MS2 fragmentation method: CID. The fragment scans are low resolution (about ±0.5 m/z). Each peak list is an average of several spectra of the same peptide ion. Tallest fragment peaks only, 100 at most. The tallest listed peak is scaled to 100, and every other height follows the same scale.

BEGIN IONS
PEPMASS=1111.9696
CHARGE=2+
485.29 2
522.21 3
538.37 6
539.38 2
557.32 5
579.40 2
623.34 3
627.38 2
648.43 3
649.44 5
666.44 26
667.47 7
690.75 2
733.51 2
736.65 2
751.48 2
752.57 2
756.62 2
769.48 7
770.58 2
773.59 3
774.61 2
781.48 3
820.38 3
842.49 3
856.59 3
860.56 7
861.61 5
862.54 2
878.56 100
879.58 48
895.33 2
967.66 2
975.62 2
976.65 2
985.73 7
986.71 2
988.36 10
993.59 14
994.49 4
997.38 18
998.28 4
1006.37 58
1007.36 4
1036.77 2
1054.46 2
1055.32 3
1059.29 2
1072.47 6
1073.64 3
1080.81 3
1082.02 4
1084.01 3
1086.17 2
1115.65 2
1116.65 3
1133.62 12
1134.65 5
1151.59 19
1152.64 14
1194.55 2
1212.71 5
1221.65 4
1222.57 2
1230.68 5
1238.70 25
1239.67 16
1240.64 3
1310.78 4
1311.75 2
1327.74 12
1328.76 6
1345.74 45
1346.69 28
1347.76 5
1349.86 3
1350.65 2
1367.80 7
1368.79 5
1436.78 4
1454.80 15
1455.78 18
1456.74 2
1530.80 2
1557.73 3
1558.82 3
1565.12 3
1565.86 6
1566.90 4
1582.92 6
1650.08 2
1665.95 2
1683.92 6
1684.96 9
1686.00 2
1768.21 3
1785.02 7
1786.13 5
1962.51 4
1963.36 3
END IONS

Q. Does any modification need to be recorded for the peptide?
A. No, none.

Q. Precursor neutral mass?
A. 2221.925 Da, the result of (m/z minus 1.00728) times 2.

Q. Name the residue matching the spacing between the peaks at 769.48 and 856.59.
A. The spacing comes out at 87.11. That corresponds to serine (S), residue mass 87.03.

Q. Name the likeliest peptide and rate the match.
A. PDPETTQSESGTDPDQFESR (high, 99%)

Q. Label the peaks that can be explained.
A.
ion	m/z
y4	538.37
y4 isotope	539.38
b6-H2O	623.34
y5-H2O	648.43
y5-NH3	649.44
y5	666.44
y5 isotope	667.47
b7-H2O	751.48
b7-NH3	752.57
b7	769.48
b7 isotope	770.58
y6	781.48
y15 2+	842.49
b8	856.59
y7-H2O	860.56
y7	878.56
y7 isotope	879.58
b9-H2O	967.66
y8-H2O	975.62
y8	993.59
y8 isotope	994.49
y18 2+	1006.37
b10	1072.47
b10 isotope	1073.64
y10-H2O	1133.62
y10	1151.59
y10 isotope	1152.64
b12-H2O	1212.71
y11-NH3	1221.65
y11-NH3 isotope	1222.57
b12	1230.68
y11	1238.70
y11 isotope	1239.67
b13-H2O	1327.74
b13	1345.74
b13 isotope	1346.69
y12	1367.80
y12 isotope	1368.79
y13-H2O	1436.78
y13	1454.80
b15	1557.73
b15 isotope	1558.82
y14-NH3	1565.86
y14-NH3 isotope	1566.90
y14	1582.92
y15-H2O	1665.95
y15	1683.92
y16	1785.02
y16 isotope	1786.13